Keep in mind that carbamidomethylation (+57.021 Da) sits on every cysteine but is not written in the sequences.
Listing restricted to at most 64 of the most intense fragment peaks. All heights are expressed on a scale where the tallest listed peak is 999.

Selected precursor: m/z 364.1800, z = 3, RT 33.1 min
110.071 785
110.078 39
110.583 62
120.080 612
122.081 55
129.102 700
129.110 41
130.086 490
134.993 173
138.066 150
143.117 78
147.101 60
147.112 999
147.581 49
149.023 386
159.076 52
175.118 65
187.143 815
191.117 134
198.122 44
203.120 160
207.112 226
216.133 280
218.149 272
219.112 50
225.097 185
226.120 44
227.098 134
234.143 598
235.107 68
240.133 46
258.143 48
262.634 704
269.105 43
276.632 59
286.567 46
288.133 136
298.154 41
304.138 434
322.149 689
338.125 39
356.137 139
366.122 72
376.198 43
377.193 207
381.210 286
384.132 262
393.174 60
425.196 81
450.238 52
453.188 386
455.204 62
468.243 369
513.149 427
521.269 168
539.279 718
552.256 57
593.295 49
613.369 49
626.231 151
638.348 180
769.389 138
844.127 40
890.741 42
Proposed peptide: PSHMVASFSK, probability 99%
Monoisotopic mass: 1089.5277 Da
Mass error: -8.7 ppm
Matched intensity: 65%
Neutral mass: 1089.518 Da
Order taken from the database: P1-H3
Peak annotations: 147.11 y1 | 110.07 immonium H | 539.28 y5 | 129.10 y1-H2O | 322.15 b3 | 120.08 immonium F | 234.14 y2 | 130.09 y1-NH3 | 304.14 b3-H2O | 453.19 b4 | 468.24 y4 | 381.21 y3 | 216.13 y2-H2O | 207.11 internal SF-CO | 225.10 internal SH | 638.35 y6 | 521.27 y5-H2O | 356.14 internal SHM | 769.39 y7 | 227.10 b4^2 | 425.20 a4 | 235.11 internal SF | 455.20 internal SHMV | 393.17 internal ASFS | 276.63 b5^2 | 552.26 b5 | 159.08 internal AS | 258.14 internal VAS | 240.13 internal VAS-H2O | 269.11 internal HM | 338.13 internal SHM-H2O

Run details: Taxon: Homo sapiens. Fragment ions were generated by HCD.